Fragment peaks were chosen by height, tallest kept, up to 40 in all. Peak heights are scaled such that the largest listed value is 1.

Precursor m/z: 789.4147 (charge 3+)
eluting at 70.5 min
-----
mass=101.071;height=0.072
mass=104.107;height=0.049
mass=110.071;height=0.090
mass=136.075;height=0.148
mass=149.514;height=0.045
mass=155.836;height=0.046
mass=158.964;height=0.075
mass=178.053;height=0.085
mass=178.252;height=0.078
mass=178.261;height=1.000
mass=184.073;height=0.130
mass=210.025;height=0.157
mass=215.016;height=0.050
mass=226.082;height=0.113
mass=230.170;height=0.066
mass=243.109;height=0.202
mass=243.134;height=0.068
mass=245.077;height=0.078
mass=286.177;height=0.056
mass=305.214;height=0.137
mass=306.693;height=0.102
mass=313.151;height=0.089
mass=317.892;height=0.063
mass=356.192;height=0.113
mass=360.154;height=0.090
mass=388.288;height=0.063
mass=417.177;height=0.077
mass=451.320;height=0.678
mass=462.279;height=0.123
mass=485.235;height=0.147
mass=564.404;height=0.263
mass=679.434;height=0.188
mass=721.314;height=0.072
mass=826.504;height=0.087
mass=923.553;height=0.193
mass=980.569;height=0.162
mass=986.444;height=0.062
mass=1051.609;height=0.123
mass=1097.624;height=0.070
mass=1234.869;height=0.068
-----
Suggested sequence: NQLEIYNQPSQAGPFDIK(tmtpro), very strong, 99%
Backbone bonds with an ion: 10 of 17; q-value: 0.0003; Protein match: Dystrophin (Dmd, P11531); Residues: 2342-2359; Organism: Mus musculus; Order taken from the database: N1-Q2, I5-Q11
Annotated peaks:
imm Q: 101.071
imm Y: 136.075
b2-NH3: 226.082
b2: 243.109
internal LE: 243.134
whole tag: 305.214
internal QPS: 313.151
b3: 356.192
internal PFD: 360.154
internal GPFD: 417.177
y1: 451.320
y5²⁺: 462.279
b4: 485.235
y2: 564.404
y3: 679.434
y4: 826.504
y5: 923.553
y6: 980.569
y7: 1051.609

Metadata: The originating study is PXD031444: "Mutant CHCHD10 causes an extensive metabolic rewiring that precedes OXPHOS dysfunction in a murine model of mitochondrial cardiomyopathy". Organism of origin: Mus musculus. The sample: material: heart. Enzyme: trypsin. Recorded with HCD fragmentation (instrument: Orbitrap Fusion Lumos).